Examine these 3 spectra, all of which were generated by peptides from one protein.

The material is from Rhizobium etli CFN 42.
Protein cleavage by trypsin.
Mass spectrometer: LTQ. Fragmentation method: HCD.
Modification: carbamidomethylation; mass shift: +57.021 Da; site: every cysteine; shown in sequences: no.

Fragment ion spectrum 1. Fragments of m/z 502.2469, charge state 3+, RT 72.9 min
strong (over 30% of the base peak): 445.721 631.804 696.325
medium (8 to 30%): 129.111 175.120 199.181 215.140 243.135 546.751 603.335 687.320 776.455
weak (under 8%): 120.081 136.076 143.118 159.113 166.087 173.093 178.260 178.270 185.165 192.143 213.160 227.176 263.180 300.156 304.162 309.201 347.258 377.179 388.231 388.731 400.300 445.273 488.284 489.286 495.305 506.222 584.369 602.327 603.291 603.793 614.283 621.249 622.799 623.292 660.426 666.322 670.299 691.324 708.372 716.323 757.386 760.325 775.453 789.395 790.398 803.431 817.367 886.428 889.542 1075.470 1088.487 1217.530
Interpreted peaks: y1 175.120 | y3 377.179 | y4 506.222 | y5 621.249 | y7(2+) 445.721 | y9(2+) 546.751 | y10(2+) 603.291 | y11(2+) 631.804 | y12(2+) 696.325 | b2 243.135 | b3 300.156 | y6-17 760.325 | y9-17 1075.470 | y11-18(2+) 622.799 | y11-17(2+) 623.292 | y12-18(2+) 687.320 | a2 215.140 | y10(2+)+i 603.793
Matches:
- IEGISDLRDESDR - 0.99

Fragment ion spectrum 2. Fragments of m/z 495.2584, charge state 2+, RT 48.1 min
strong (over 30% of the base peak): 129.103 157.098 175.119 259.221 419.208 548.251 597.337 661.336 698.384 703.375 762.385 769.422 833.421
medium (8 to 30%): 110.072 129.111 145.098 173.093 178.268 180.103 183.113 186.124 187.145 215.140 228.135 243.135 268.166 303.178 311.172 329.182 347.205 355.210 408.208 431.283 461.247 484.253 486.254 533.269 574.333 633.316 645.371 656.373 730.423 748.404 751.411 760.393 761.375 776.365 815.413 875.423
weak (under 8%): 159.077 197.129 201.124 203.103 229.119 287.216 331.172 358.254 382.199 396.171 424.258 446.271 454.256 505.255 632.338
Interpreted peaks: y1 175.119 | y3 419.208 | y4 548.251 | y5 661.336 | y5(2+) 331.172 | y6 762.385 | y7 833.421 | b2 157.098 | b3 228.135 | b4 329.182 | y3-64 355.210 | y4-64 484.253 | y5-64 597.337 | y6-64 698.384 | y7-64 769.422 | y7-18(2+) 408.208 | b4-18 311.172 | b5-18 424.258 | a2 129.103 | precursor-18(2+) 486.254 | internal AT-28 145.098 | internal AT 173.093 | internal TI-28 187.145 | internal TI-18 197.129 | internal TI 215.140 | internal IE 243.135
Matches:
- GVATIEPM[Oxidation]R - 0.99

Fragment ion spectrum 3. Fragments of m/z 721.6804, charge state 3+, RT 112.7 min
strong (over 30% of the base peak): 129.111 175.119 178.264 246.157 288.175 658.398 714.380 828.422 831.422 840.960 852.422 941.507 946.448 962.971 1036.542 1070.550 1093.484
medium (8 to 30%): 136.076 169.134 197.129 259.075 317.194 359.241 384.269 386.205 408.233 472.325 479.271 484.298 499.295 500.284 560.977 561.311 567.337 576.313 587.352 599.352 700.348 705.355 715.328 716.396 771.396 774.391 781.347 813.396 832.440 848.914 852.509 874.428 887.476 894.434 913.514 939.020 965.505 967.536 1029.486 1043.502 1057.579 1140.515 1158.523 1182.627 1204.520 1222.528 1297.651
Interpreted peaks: y1 175.119 | y2 246.157 | y3 359.241 | y4 472.325 | y5 587.352 | y6 716.396 | y7 831.422 | y8 946.448 | y9 1093.484 | y10 1222.528 | b4 500.284 | b5 599.352 | b6 714.380 | b7 771.396 | b7(2+) 386.205 | b8 828.422 | b9 941.507 | b10 1070.550 | y9-64 1029.486 | y10-64 1158.523 | y10-18 1204.520 | a9 913.514 | precursor-64(3+) 700.348
Matches:
- RTEIVDGGLEM[Oxidation]DDEDLIAR - 0.99

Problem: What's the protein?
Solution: DNA gyrase subunit A (gyrA, Q2K8E2).

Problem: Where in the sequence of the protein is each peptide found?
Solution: GVATIEPMR (219-227), IEGISDLRDESDR (260-272), RTEIVDGGLEMDDEDLIAR (484-502).

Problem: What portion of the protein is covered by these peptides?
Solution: The protein has 908 residues and they cover 41 of them (5%).